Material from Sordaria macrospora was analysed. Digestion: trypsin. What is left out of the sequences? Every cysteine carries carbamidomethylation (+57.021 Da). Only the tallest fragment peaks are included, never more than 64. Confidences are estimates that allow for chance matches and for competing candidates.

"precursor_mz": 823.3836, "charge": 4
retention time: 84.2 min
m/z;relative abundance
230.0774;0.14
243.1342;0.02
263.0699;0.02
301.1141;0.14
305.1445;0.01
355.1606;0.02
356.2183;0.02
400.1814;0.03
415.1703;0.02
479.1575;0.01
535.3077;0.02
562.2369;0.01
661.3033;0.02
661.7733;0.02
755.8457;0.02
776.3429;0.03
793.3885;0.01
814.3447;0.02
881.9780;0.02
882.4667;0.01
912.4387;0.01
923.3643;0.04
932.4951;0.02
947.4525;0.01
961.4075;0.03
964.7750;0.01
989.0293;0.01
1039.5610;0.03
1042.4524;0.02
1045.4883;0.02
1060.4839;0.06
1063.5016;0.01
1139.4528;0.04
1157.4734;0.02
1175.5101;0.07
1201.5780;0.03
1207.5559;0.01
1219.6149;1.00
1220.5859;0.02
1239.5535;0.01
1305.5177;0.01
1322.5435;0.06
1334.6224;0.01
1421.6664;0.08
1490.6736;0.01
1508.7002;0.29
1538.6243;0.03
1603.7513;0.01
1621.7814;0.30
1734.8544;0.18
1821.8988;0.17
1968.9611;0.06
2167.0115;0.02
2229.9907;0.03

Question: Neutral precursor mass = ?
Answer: Neutral mass = 4 × (m/z − 1.00728) = 3289.505 Da.

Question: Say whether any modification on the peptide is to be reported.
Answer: Yes; oxidation on M11.

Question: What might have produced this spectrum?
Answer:
  DNAVYNHFVDM[+15.9949]FSLLSSDPSLEEEGFRR: 0.99

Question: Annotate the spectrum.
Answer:
- y(4), 535.3077
- y(6), 793.3885
- y(10), 1219.6149
- y(11), 1334.6224
- y(12), 1421.6664
- y(13), 1508.7002
- y(14), 1621.7814
- y(15), 1734.8544
- y(16), 1821.8988
- y(17), 1968.9611
- b(2), 230.0774
- b(3), 301.1141
- b(4), 400.1814
- b(7), 814.3447
- b(8), 961.4075
- b(9), 1060.4839
- b(10), 1175.5101
- b(11), 1322.5435
- b(11)(2+), 661.7733
- y(10)-18, 1201.5780
- y(13)-18, 1490.6736
- y(14)-18, 1603.7513
- y(19)-64, 2167.0115
- b(11)-17, 1305.5177
- b(13)-18, 1538.6243
- internal-LE, 243.1342
- internal-DM[+15.9949], 263.0699
- internal-YNH, 415.1703
- internal-YNHF, 562.2369

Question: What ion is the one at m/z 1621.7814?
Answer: That's y(14) at m/z 1621.7814, in other words the last 14 residues (LSSDPSLEEEGFRR), charge 1+.

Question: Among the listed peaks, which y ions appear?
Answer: y4, y6, y10, y11, y12, y13, y14, y15, y16 and y17.